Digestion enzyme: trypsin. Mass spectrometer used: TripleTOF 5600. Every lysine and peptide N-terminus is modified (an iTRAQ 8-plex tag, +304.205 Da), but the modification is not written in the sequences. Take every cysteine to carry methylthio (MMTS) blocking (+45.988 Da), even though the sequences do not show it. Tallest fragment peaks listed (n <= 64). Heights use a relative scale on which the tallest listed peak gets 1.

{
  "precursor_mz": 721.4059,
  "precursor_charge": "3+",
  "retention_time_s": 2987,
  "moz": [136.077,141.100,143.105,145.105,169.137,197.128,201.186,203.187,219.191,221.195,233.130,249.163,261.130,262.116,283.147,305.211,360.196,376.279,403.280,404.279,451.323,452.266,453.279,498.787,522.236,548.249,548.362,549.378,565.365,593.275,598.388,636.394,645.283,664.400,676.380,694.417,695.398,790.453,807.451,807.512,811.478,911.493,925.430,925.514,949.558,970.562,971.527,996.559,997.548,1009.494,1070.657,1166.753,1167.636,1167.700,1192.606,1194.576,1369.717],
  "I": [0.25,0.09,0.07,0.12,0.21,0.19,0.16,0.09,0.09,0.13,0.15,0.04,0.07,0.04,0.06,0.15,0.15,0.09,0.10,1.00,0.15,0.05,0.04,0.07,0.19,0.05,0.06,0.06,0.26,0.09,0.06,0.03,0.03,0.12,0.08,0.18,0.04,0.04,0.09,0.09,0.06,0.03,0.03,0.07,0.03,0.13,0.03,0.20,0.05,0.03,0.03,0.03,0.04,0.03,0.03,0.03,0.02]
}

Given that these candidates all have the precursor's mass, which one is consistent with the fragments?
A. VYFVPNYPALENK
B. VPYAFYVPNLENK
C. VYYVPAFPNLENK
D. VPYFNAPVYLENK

Which one? D, VPYFNAPVYLENK. The b and y ion matches total 4 for A, 5 for B, 5 for C and 10 for D.

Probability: 0.99
Fragment matches: Imm-Y at 136.077; internal PV-28 at 169.137; internal PV at 197.128; internal PVY at 360.196; a(1) at 376.279; b(1) at 404.279; y(1) at 451.323; internal PYFN at 522.236; y(2) at 565.365; internal PYFNA at 593.275; a(3) at 636.394; b(3) at 664.400; y(9)^2+ at 676.380; y(3) at 694.417; y(4)-17 at 790.453; b(4) at 811.478; b(5) at 925.514; y(5) at 970.562; b(6) at 996.559